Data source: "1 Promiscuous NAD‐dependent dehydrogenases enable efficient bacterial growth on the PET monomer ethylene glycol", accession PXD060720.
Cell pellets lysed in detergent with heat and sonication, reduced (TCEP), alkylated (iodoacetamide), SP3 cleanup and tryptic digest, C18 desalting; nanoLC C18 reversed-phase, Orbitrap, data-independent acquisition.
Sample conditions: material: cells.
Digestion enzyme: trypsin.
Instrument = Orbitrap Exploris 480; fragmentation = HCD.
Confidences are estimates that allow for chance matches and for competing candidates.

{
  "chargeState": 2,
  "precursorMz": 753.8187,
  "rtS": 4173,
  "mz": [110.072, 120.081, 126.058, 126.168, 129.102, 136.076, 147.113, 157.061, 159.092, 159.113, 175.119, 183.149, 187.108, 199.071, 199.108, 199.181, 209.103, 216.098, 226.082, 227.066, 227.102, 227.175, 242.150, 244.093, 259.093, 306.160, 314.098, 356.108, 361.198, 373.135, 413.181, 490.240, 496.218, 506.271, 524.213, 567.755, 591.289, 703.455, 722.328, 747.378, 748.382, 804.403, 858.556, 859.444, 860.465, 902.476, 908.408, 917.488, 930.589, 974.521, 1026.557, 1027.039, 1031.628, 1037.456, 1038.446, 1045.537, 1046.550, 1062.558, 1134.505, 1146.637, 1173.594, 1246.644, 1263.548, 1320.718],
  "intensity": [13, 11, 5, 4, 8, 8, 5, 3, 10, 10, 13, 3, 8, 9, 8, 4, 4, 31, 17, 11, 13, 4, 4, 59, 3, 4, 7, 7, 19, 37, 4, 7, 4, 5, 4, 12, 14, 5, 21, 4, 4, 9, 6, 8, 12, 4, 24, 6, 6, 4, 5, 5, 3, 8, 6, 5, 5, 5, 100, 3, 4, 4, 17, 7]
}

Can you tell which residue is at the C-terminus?
Arginine, written R.

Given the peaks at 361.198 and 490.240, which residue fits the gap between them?
The difference is 129.042, which corresponds to glutamate (E), residue mass 129.043.

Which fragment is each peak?
* 175.119 = y1 +R
* 361.198 = y2 +W
* 490.240 = y3 +E
* 591.289 = y4 +T
* 722.328 = y5 +M
* 908.408 = y6 +W
* 1037.456 = y7 +E
* 1134.505 = y8 +P
* 567.755 = y8++
* 1263.548 = y9 +E
* 244.093 = b2 +NE
* 373.135 = b3 +E
* 226.082 = b2-H2O
* 227.066 = b2-NH3
* 356.108 = b3-NH3
* 216.098 = a2
* 199.108 = int(EP-CO)
* 227.102 = int(EP)
* 259.093 = int(EE)
* 413.181 = int(PEW)
* 159.092 = imm W

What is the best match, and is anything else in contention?
- NEEPEWMTEWR	0.99

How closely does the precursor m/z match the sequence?
Theoretical m/z 753.8195; mass error -1.1 ppm.